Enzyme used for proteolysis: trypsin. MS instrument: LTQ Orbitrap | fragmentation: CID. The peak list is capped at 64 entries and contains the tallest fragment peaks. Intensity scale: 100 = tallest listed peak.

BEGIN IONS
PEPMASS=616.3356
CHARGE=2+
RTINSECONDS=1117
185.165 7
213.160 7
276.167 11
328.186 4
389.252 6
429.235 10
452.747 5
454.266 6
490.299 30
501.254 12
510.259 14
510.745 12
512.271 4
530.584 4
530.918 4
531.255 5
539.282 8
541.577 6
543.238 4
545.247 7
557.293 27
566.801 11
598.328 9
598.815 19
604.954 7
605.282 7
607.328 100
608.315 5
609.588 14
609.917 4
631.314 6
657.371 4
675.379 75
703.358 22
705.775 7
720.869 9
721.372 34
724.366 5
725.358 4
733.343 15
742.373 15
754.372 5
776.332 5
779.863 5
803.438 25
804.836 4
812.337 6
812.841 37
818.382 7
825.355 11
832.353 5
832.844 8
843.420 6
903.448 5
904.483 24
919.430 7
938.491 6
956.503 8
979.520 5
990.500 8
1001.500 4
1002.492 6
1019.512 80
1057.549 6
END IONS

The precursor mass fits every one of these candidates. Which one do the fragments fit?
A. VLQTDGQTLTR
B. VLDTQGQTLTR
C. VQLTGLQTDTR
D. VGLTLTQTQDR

B, peptide VLDTQGQTLTR.

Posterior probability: 99%
Labelled peaks: a2 at 185.165; b2 at 213.160; y2 at 276.167; b3 at 328.186; y3 at 389.252; b4 at 429.235; y8^2+ at 452.747; y4 at 490.299; y9-18^2+ at 501.254; y9^2+ at 510.259; b5-18 at 539.282; b5 at 557.293; y10^2+ at 566.801; precursor-18^2+ at 607.328; y6-18 at 657.371; y6 at 675.379; b7-18 at 724.366; b7 at 742.373; y7 at 803.438; b8 at 843.420; y8 at 904.483; b9-18 at 938.491; b9 at 956.503; y9-18 at 1001.500; y9-17 at 1002.492; y9 at 1019.512; b10 at 1057.549